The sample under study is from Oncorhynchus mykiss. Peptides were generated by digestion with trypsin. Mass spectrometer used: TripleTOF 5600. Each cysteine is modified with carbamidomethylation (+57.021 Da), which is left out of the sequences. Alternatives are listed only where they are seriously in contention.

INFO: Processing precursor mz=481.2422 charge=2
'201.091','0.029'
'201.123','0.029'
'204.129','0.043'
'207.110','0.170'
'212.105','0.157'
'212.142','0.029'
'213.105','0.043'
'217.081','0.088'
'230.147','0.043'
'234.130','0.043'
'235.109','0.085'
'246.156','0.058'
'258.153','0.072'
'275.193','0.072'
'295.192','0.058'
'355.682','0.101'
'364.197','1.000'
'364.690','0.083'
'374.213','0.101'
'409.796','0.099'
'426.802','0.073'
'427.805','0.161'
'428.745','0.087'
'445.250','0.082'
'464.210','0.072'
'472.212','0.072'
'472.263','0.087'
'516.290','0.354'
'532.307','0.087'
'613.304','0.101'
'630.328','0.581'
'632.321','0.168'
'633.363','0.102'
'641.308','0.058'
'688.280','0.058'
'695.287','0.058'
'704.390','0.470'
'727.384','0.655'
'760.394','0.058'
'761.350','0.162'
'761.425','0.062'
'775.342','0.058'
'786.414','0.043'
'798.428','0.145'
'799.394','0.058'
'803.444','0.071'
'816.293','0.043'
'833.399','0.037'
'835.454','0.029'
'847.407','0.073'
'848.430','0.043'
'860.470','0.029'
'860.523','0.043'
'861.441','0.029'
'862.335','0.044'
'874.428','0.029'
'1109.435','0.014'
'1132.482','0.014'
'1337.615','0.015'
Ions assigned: y2 +AR 246.156; y3 +Q 374.213; y4 +A 445.250; y5 +A 516.290; y6 +N 630.328; y7 +P 727.384; y7^2 364.197; y8 +A 798.428; b2 +YA 235.109; y6-17 613.304; y7-17^2 355.682; a2 207.110
Best hit: YAPNAAQAR (90%)
Mods: none
Theoretical neutral mass: 960.4777 Da
Precursor mass error: -8.2 ppm
Backbone bonds with an ion: 7 of 8
Order not fixed by the main ion series: A8-R9